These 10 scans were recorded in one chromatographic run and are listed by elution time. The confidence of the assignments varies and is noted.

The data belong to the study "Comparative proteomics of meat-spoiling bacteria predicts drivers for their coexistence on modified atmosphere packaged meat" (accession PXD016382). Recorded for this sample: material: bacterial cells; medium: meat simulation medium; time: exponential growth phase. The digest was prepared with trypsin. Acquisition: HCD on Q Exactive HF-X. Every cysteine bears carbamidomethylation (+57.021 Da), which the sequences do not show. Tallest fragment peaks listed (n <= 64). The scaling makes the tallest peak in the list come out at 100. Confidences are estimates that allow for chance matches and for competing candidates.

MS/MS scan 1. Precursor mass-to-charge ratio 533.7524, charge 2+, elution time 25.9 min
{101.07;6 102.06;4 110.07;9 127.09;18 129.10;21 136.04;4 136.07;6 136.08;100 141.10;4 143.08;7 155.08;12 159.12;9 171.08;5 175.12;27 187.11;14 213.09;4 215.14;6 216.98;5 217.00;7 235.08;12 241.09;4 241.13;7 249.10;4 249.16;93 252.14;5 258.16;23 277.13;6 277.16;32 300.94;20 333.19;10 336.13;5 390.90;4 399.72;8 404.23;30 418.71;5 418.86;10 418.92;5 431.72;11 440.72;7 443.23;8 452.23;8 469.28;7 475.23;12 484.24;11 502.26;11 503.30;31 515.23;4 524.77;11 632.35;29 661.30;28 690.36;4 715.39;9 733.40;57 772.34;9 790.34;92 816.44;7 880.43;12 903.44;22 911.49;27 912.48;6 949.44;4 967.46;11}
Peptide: YLEENQDR, probability 0.80
Peaks accounted for:
136.08 → Imm-Y
175.12 → y1
249.16 → a2
277.16 → b2
515.23 → y4-17
661.30 → y5
790.34 → y6

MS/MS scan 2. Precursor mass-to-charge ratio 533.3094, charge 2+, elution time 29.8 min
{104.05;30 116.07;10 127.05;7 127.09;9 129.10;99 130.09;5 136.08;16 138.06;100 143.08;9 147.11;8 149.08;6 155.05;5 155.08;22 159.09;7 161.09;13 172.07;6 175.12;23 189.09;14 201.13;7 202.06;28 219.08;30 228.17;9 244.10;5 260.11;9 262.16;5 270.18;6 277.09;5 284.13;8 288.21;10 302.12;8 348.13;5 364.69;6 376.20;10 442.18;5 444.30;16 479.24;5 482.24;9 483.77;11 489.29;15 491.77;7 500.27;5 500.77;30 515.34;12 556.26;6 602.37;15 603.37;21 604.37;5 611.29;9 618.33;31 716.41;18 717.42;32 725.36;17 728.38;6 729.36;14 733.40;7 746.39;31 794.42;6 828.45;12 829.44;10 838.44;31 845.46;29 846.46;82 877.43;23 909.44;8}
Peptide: VKLTYDQAK, probability 0.90
Order not shown by the fragments: T4-A8
Peaks accounted for:
129.10 → y1-18
130.09 → y1-17
136.08 → Imm-Y
147.11 → y1
201.13 → y2-17
228.17 → b2
483.77 → y8^2
725.36 → y6
838.44 → y7
Apparently also in the isolation window: AM(ox)ENSAGVLR, 2+, precursor 532.27. Ions: y1 175.12, b2 219.08, y2 288.21, b3 348.13, y4 444.30, y5 515.34, y6 602.37, y7 716.41, y8 845.46

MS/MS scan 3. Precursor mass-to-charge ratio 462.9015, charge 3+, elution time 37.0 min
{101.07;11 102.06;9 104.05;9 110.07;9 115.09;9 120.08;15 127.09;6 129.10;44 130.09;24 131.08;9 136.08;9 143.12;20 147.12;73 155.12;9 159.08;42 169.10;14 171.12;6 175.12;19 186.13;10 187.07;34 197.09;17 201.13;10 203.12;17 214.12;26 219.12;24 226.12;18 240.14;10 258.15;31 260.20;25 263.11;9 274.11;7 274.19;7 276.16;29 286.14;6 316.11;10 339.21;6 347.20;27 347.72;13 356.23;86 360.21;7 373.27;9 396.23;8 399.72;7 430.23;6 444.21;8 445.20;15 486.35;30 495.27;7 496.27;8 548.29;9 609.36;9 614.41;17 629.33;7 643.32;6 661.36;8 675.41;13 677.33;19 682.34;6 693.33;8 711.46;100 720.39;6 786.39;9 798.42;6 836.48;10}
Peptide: TGDLMAHATNDLK, probability 0.99
Order not shown by the fragments: L4-A6, A8-D11
Peaks accounted for:
104.05 → Imm-M
110.07 → Imm-H
129.10 → y1-18
130.09 → y1-17
131.08 → a2
147.12 → y1
159.08 → b2
260.20 → y2
274.11 → b3
286.14 → int(GDL)
399.72 → y7^2
548.29 → y10-18^2
643.32 → y12^2
661.36 → y6
798.42 → y7

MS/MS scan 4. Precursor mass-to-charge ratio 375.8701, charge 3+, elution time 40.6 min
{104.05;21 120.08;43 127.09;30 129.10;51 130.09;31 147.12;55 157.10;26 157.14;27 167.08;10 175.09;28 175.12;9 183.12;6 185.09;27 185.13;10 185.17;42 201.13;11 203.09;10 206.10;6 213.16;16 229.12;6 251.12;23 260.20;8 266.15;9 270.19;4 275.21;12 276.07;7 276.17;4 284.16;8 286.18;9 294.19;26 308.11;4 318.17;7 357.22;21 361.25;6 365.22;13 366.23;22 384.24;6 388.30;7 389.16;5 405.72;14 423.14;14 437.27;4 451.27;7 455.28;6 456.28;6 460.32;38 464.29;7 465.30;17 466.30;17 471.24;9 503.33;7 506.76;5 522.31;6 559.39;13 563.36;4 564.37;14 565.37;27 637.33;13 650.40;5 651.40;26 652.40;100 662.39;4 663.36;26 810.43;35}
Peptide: LAMFCDIKK, probability 0.99
Order not shown by the fragments: none
Peaks accounted for:
104.05 → Imm-M
120.08 → Imm-F
129.10 → y1-18
130.09 → y1-17
147.12 → y1
157.14 → a2
185.13 → b2
275.21 → y2
357.22 → int(DIK)
388.30 → y3
389.16 → int(CDI)
405.72 → y6^2
423.14 → int(FCD)
471.24 → y7^2
503.33 → y4
506.76 → y8^2
663.36 → y5
810.43 → y6

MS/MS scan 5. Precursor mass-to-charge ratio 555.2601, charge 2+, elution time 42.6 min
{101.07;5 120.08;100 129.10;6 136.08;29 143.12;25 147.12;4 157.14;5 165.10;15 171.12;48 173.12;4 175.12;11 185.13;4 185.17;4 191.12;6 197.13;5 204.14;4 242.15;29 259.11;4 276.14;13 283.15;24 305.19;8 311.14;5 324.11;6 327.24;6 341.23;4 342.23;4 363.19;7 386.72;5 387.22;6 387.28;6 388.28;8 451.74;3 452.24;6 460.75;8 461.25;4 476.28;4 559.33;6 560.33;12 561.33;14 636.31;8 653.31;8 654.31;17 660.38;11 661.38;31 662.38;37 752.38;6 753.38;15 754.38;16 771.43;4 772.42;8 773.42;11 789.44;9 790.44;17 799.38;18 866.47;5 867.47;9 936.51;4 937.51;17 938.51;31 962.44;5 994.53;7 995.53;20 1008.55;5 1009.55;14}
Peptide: FYYCITDK, probability 0.99
Order not shown by the fragments: T6-D7
Peaks accounted for:
120.08 → Imm-F
129.10 → y1-18
136.08 → Imm-Y
147.12 → y1
283.15 → a2
311.14 → b2
363.19 → y3
476.28 → y4
636.31 → y5
799.38 → y6
962.44 → y7

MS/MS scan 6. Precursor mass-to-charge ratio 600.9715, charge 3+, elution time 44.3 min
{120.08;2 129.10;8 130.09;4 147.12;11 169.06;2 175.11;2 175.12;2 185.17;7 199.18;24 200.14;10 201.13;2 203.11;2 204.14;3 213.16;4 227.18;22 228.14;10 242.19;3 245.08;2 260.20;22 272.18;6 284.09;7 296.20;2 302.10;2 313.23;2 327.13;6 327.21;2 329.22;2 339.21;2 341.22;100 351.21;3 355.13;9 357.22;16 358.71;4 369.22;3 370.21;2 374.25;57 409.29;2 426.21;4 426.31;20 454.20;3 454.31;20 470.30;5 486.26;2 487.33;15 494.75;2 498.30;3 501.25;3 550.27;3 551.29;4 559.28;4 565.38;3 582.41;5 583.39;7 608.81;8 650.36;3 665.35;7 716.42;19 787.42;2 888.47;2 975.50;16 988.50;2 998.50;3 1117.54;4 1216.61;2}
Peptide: EGDAVIVENSHGLEFGK, probability 0.90
Order not shown by the fragments: E1-D3, A4-V5, N9-S10, G12-E14
Peaks accounted for:
120.08 → Imm-F
129.10 → y1-18
130.09 → y1-17
147.12 → y1
169.06 → b2-18
204.14 → y2
284.09 → b3-18
302.10 → b3
351.21 → y3
355.13 → b4-18
454.20 → b5-18
494.75 → y9^2
550.27 → y10-18^2
559.28 → y10^2
608.81 → y11^2
650.36 → y6
665.35 → y12^2
787.42 → y7
988.50 → y9
1117.54 → y10
1216.61 → y11

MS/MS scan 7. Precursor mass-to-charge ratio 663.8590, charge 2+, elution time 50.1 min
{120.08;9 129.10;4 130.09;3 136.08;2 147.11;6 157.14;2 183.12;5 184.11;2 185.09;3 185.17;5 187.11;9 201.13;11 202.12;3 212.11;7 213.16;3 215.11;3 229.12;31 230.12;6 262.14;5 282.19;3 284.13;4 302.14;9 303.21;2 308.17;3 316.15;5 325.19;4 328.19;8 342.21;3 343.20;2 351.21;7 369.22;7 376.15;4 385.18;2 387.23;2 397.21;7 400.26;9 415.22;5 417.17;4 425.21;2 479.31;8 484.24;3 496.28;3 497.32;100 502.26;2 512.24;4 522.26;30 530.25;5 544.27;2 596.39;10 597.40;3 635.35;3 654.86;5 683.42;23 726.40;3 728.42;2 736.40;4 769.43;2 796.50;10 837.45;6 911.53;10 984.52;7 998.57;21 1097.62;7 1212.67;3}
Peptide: QTIFTTIPYDK, probability 0.99
Order not shown by the fragments: Q1-T2
Peaks accounted for:
120.08 → Imm-F
129.10 → y1-18
130.09 → y1-17
136.08 → Imm-Y
147.11 → y1
202.12 → a2
212.11 → b2-18
230.12 → b2
262.14 → y2
325.19 → b3-18
343.20 → b3
376.15 → int(PYD)
425.21 → y3
484.24 → y8-17^2
522.26 → y4
635.35 → y5
654.86 → p-18^2
736.40 → y6
837.45 → y7
984.52 → y8
Apparently also in the isolation window: LDVSDLSVPPGVK, 2+, precursor 663.38. Ions: b2 229.12, y3 303.21, b3 328.19, y4 400.26, b4 415.22, y5 497.32, b5 530.25, y6 596.39, y7 683.42, y8 796.50, y9 911.53, y10 998.57, y12 1212.67

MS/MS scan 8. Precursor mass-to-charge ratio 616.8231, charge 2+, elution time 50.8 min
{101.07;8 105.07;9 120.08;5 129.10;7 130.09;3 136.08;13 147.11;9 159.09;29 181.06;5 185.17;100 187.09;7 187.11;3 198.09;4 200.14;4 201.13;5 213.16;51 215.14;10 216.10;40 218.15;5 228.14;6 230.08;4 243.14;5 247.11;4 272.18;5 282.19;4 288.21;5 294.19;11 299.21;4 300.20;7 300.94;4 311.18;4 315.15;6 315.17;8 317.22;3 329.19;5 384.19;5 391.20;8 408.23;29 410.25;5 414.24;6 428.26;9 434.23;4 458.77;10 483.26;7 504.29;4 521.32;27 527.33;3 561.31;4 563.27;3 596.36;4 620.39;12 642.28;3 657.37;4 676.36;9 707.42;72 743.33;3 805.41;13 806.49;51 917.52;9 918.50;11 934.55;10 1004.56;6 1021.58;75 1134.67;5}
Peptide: GAWLELETDAK, probability 0.90
Order not shown by the fragments: G1-W3, T8-D9
Peaks accounted for:
101.07 → a2
129.10 → y1-18
130.09 → y1-17
147.11 → y1
159.09 → Imm-W
200.14 → y2-18
201.13 → y2-17
218.15 → y2
315.15 → b3
315.17 → y3-18
434.23 → y4
563.27 → y5
676.36 → y6
805.41 → y7
918.50 → y8
Apparently also in the isolation window: VLSQVSVINFK, 2+, precursor 617.37. Ions: b2 213.16, y2 294.19, b3 300.20, y3 408.23, b4 428.26, y4 521.32, b5 527.33, y5 620.39, y6 707.42, y7 806.49, y8 934.55, y9 1021.58, y10 1134.67

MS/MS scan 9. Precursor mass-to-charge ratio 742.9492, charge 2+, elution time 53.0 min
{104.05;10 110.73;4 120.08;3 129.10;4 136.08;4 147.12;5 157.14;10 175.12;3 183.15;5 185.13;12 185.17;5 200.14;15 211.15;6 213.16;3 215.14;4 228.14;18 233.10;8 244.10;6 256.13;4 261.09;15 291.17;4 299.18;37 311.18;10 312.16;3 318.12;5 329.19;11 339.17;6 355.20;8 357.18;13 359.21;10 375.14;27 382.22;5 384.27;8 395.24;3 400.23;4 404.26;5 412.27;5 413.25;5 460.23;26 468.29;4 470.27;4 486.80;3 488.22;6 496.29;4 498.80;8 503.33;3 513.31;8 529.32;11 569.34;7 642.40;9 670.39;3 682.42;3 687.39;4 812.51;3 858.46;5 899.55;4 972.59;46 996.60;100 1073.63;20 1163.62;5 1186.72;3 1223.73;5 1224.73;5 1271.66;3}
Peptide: ALNITPSATLVISGK, probability 0.99
Order not shown by the fragments: A1-L2, P6-L10, S13-G14
Peaks accounted for:
129.10 → y1-18
147.12 → y1
157.14 → a2
185.13 → b2
256.13 → int(PSA)
291.17 → y3
299.18 → b3
357.18 → int(TPSA)
404.26 → y4
486.80 → y10^2
496.29 → b5-17
503.33 → y5
513.31 → b5
569.34 → int(PSATLV)
972.59 → y10
1073.63 → y11
1186.72 → y12

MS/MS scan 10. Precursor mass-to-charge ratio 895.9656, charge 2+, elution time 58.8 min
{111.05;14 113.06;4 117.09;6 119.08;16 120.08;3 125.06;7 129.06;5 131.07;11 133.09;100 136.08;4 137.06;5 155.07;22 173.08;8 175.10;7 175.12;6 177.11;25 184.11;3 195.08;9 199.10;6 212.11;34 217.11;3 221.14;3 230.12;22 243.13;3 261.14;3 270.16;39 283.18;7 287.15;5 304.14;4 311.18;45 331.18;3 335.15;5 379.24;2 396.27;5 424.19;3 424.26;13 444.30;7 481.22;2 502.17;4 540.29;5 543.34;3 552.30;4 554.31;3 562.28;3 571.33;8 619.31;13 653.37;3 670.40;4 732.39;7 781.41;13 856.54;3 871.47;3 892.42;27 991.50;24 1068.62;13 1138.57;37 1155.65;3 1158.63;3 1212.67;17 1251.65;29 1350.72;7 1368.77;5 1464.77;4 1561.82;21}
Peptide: TQPNVLFVCLGNICR, probability 0.99
Order not shown by the fragments: T1-Q2, N12-I13
Peaks accounted for:
120.08 → Imm-F
175.12 → y1
212.11 → b2-18
230.12 → b2
311.18 → int(PNV)
335.15 → y2
424.26 → int(PNVL)
540.29 → b5
562.28 → y4
571.33 → int(PNVLF)
619.31 → y5
653.37 → b6
670.40 → int(PNVLFV)
732.39 → y6
781.41 → y13^2
892.42 → y7
991.50 → y8
1138.57 → y9
1251.65 → y10
1350.72 → y11
1464.77 → y12
1561.82 → y13